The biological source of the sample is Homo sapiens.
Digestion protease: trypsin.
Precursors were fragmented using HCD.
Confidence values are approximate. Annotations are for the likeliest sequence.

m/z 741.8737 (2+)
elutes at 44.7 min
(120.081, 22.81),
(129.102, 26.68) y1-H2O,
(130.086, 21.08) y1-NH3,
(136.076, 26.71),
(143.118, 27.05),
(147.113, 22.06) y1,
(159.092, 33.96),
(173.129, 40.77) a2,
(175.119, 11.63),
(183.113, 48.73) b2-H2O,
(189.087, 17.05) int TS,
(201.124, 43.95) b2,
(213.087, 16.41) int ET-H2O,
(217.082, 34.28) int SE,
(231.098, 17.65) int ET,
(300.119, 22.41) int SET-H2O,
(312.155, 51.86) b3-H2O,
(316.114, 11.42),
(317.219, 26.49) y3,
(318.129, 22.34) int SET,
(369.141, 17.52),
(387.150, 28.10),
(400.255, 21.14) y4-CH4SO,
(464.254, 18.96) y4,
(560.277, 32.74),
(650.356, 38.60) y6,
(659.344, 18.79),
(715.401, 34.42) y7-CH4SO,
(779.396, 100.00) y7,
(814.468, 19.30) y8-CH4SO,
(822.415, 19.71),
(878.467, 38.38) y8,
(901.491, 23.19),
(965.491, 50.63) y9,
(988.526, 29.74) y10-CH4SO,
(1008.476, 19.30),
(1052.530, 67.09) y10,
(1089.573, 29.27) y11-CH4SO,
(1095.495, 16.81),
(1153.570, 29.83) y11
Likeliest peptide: ISETSSVESVM[Oxidation]GIK
Match probability: 99%
Modifications: oxidation on M11; Theoretical neutral mass: 1481.7283 Da; Error: +3.0 ppm; Matched intensity: 74%; From protein: Homeobox protein TGIF1 (TGIF1, Q15583); Protein positions: 246-259; Protein's organism: Homo sapiens; Measured neutral mass: 1481.733 Da; Order taken from the database: I1-S2, S9-V10, G12-I13